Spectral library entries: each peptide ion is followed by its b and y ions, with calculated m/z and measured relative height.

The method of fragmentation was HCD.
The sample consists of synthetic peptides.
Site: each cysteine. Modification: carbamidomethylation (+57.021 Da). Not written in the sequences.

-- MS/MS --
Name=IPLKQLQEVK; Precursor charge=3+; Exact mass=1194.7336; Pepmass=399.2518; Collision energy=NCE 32
moz = 147.1128, i = 86, annotation = y1
moz = 211.1441, i = 53, annotation = b2
moz = 246.1812, i = 81, annotation = y2
moz = 290.6945, i = 4, annotation = b5++
moz = 375.2238, i = 20, annotation = y3
moz = 436.7636, i = 68, annotation = y7++
moz = 452.3231, i = 2, annotation = b4
moz = 493.3057, i = 54, annotation = y8++
moz = 503.2824, i = 34, annotation = y4
moz = 525.3213, i = 9, annotation = b9++
moz = 541.8320, i = 76, annotation = y9++
moz = 580.3817, i = 11, annotation = b5
moz = 616.3665, i = 60, annotation = y5
moz = 744.4250, i = 92, annotation = y6
moz = 872.5200, i = 100, annotation = y7
moz = 985.6041, i = 34, annotation = y8

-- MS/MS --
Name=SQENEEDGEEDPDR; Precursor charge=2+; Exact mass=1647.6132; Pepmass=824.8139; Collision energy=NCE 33
moz = 175.1190, i = 18, annotation = y1
moz = 216.0979, i = 53, annotation = b2
moz = 290.1459, i = 2, annotation = y2
moz = 345.1405, i = 14, annotation = b3
moz = 387.1987, i = 100, annotation = y3
moz = 459.1834, i = 3, annotation = b4
moz = 502.2256, i = 15, annotation = y4
moz = 588.2260, i = 8, annotation = b5
moz = 631.2682, i = 15, annotation = y5
moz = 717.2686, i = 1, annotation = b6
moz = 760.3108, i = 6, annotation = y6
moz = 817.3323, i = 41, annotation = y7
moz = 832.2955, i = 1, annotation = b7
moz = 932.3592, i = 34, annotation = y8
moz = 1061.4017, i = 32, annotation = y9
moz = 1190.4443, i = 16, annotation = y10
moz = 1304.4873, i = 23, annotation = y11
moz = 1433.5299, i = 24, annotation = y12

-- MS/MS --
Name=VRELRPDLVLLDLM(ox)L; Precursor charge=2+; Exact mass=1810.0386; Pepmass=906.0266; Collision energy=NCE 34
moz = 256.1768, i = 2, annotation = b2
moz = 279.1373, i = 4, annotation = y2
moz = 385.2194, i = 3, annotation = b3
moz = 392.2214, i = 1, annotation = y3
moz = 433.7458, i = 20, annotation = b7++
moz = 490.2878, i = 3, annotation = b8++
moz = 539.8220, i = 5, annotation = b9++
moz = 596.3641, i = 8, annotation = b10++
moz = 652.9061, i = 8, annotation = b11++
moz = 654.4045, i = 3, annotation = b5
moz = 710.4196, i = 100, annotation = b12++
moz = 766.9616, i = 10, annotation = b13++
moz = 840.4793, i = 4, annotation = b14++
moz = 866.4843, i = 7, annotation = b7

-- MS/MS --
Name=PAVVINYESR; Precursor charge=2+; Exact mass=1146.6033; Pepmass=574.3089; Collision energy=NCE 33
moz = 169.0972, i = 100, annotation = b2
moz = 175.1190, i = 6, annotation = y1
moz = 262.1510, i = 16, annotation = y2
moz = 268.1656, i = 67, annotation = b3
moz = 367.2340, i = 21, annotation = b4
moz = 391.1936, i = 5, annotation = y3
moz = 480.3181, i = 2, annotation = b5
moz = 554.2569, i = 9, annotation = y4
moz = 668.2998, i = 35, annotation = y5
moz = 781.3839, i = 63, annotation = y6
moz = 880.4523, i = 63, annotation = y7
moz = 979.5208, i = 46, annotation = y8
moz = 1050.5579, i = 29, annotation = y9